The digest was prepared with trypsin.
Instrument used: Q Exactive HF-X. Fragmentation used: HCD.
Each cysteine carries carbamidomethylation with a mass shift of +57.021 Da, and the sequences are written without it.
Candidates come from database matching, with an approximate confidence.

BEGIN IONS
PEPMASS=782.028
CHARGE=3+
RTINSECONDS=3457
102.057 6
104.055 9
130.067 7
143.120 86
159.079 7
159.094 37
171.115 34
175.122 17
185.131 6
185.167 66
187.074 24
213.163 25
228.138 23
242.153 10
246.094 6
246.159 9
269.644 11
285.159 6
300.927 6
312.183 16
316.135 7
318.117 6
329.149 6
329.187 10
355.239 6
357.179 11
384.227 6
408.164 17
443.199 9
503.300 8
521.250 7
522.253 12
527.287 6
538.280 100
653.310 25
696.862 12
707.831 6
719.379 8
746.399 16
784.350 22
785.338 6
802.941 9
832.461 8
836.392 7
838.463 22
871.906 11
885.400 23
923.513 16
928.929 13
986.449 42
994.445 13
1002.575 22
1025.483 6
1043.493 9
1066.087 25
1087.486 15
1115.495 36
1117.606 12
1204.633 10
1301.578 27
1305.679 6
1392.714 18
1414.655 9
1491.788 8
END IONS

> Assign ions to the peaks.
[(175.12, "y1 +R"), (312.18, "y2 +H"), (538.28, "y4 +PE"), (269.64, "y4^2"), (653.31, "y5 +D"), (784.35, "y6 +M"), (885.40, "y7 +T"), (443.20, "y7^2"), (986.45, "y8 +T"), (1115.50, "y9 +E"), (1301.58, "y10 +W"), (1414.66, "y11 +L"), (707.83, "y11^2"), (836.39, "y13^2 +EQ"), (871.91, "y14^2 +A"), (928.93, "y15^2 +N"), (994.45, "y16^2 +M"), (1087.49, "y18^2 +GE"), (171.12, "b2 +GL"), (228.14, "b3 +G"), (357.18, "b4 +E"), (1043.49, "b10"), (521.25, "y4-17"), (1025.48, "b10-18"), (143.12, "a2"), (329.19, "a4"), (159.08, "GE-28 internal"), (187.07, "GE internal"), (242.15, "QL internal"), (246.09, "MN internal"), (316.14, "WE internal"), (318.12, "GEM internal"), (329.15, "AEQ internal"), (102.06, "immonium E"), (104.06, "immonium M"), (159.09, "immonium W")]

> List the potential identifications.
GLGEMNAEQLWETTMDPEHR, 99%

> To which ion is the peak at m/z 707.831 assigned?
The ion observed at m/z 707.831 is y11^2. It represents the last 11 residues (LWETTMDPEHR), charge 2+.

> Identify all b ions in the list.
b2, b3, b4 and b10.

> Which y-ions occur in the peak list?
y1, y2, y4, y5, y6, y7, y8, y9, y10, y11, y13, y14, y15, y16 and y18.